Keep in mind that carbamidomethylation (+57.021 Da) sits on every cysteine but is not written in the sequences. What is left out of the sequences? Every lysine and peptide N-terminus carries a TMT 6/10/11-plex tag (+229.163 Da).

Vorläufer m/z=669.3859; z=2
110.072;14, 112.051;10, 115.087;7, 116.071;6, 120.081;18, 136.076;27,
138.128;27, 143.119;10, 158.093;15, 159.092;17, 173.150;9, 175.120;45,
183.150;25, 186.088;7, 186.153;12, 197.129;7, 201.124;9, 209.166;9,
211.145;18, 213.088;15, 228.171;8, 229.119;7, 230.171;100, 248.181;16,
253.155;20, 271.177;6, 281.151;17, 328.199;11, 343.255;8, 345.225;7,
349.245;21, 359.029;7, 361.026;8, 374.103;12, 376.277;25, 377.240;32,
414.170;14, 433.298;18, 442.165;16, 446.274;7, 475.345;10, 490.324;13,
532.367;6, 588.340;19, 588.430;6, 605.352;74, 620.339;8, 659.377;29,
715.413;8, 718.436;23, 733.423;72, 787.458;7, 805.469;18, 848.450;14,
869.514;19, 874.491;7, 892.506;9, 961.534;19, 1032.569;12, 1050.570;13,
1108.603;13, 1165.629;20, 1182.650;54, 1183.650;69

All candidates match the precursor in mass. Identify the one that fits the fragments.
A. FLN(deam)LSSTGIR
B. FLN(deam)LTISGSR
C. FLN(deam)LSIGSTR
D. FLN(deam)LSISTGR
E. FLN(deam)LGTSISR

The answer is A. Match counts for b and y ions: 14 for A, 9 for B, 10 for C, 10 for D and 9 for E.

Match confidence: firm, 99%
Assignments:
mz,ion
230.171,cleaved tag
605.352,b(3)
733.423,y(7)
175.120,y(1)
377.240,b(1)
718.436,b(4)
349.245,a(1)
961.534,y(9)
120.081,imm F
805.469,b(5)
158.093,y(1)-NH3
848.450,y(8)
490.324,b(2)
1050.570,b(8)
1032.569,b(8)-H2O
328.199,y(3)-NH3
892.506,b(6)
620.339,y(6)
715.413,y(7)-H2O
874.491,b(6)-H2O
446.274,y(4)
345.225,y(3)
787.458,b(5)-H2O
271.177,y(2)-NH3